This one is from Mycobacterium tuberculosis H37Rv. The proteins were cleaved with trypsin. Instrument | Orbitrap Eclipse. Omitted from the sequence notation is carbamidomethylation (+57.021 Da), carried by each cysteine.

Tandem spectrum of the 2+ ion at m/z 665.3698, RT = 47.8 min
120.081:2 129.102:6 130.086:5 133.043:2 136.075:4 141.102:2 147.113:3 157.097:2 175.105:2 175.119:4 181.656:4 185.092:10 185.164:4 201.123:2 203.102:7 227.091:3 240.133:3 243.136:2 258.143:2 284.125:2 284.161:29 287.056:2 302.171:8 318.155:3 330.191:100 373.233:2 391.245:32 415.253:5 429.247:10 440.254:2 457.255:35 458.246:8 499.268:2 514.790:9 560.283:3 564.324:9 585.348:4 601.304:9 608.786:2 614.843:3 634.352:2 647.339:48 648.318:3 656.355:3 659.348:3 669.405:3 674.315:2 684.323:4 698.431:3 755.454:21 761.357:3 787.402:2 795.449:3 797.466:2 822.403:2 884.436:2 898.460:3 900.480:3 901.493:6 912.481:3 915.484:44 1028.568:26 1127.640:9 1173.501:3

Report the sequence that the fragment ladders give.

Precursor m/z 665.3698, charge 2+, neutral mass 1328.725 Da.

y ladder as read from the C-terminus, with water plus a proton (19.018) as the base:
y1 147.113: +128.095 = K
y ion 429.247: +282.134 = a gap of unknown composition
y ion 585.348: +156.101 = R
y ion 698.431: +113.083 = L/I
y ion 755.454: +57.023 = G
y ion 915.484: +160.030 = C(+57.02)
y ion 1028.568: +113.084 = L/I
y ion 1127.640: +99.072 = V
Going from the last y ion to the whole peptide (MH+): 202.09 = a gap, perhaps A + M, or T + T

Take a proton (1.007) as the start and read the b series from the N-terminus:
b2 203.102: +202.095 = a gap, perhaps A + M, or T + T
b3 302.171: +99.069 = V
b4 415.253: +113.082 = L/I
b ion 901.493: +486.240 = a gap of unknown composition

So far the sequence reads {202.095}VLCGLR{282.134}K, with masses in place of the unread parts. I and L are not distinguished.

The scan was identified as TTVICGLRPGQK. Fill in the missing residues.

TT weighs 202.095, for the gap of 202.095.
PGQ weighs 282.133, for the gap of 282.134.
Total: 1328.723 Da calculated, 1328.725 Da from the precursor.

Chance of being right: 0.99
Fragment ions: y1-18 129.10; y1-17 130.09; C(cam) immonium 133.04; y1 147.11; a2 175.11; b2-18 185.09; int(TV) 201.12; b2 203.10; y2-17 258.14; b3-18 284.16; b3 302.17; b4 415.25; y4 429.25; y8^2+ 458.25; y9^2+ 514.79; y10^2+ 564.32; y5 585.35; y11^2+ 614.84; y6 698.43; y7 755.45; y8-17 898.46; b8 901.49; y8 915.48; y9 1028.57; y10 1127.64